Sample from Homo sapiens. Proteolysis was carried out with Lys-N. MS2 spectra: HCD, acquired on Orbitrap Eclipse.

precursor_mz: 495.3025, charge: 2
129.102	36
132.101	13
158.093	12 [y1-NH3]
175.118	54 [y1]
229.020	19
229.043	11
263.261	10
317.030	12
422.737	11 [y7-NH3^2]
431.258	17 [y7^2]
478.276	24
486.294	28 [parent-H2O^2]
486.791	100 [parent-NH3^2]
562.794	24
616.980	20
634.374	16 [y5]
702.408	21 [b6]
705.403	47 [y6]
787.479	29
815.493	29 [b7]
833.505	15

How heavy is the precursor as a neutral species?
988.590 Da, which is the difference m/z − 1.00728 multiplied by 2.

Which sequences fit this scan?
KRAAQFLR [0.99]